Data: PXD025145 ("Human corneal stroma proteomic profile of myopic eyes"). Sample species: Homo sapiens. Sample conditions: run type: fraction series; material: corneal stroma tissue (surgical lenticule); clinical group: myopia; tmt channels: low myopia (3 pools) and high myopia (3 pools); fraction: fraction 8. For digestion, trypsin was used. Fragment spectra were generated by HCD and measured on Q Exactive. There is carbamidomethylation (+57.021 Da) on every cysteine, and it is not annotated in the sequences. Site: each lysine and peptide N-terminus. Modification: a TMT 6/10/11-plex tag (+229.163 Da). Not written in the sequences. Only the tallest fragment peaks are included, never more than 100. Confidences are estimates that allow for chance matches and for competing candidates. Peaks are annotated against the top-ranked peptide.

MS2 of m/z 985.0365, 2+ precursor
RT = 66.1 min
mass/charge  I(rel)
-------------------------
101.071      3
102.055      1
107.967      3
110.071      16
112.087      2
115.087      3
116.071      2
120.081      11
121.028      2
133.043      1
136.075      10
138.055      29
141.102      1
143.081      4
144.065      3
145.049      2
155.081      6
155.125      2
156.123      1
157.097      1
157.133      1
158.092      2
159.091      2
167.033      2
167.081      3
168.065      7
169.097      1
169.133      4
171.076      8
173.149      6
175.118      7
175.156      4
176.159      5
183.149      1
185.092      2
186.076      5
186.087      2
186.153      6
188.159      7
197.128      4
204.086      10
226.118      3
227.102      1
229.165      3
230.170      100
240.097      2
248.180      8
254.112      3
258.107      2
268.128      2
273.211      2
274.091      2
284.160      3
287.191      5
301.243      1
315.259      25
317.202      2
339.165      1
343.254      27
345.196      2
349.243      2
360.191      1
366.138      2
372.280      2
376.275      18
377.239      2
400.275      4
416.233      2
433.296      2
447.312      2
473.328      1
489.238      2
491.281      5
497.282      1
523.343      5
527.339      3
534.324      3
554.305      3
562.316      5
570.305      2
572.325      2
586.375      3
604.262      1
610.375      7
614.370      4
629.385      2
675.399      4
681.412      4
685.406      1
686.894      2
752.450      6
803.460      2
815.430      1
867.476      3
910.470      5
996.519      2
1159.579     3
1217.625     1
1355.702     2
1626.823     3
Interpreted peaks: 376.275 is y_1, 523.343 is y_2, 610.375 is y_3, 681.412 is y_4, 752.450 is y_5, 867.476 is y_6, 996.519 is y_7, 1159.579 is y_8, 1355.702 is y_10, 1626.823 is y_13, 343.254 is b_1, 527.339 is b_3, 614.370 is b_4, 1217.625 is b_9, 315.259 is a_1, 586.375 is a_4, 258.107 is DAA internal, 284.160 is SPV internal, 360.191 is PVY internal, 604.262 is PVYED internal, 102.055 is immonium E, 120.081 is immonium F, 136.075 is immonium Y, 230.170 is intact tag
First choice: LPSSPVYEDAASFK (0.99)
Modifications: only the fixed ones | Chemical formula: C85[13C]8H143N17[15N]2O27 | Theoretical neutral mass: 1968.0610 Da | Precursor error: -1.3 ppm | Share of listed intensity explained: 48% | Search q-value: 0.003 | Protein match: Src substrate cortactin (CTTN, Q14247) | Position in protein: 415-428 | Taxon: Homo sapiens | Precursor neutral mass: 1968.058 Da | Order taken from the database: P2-S3, P5-V6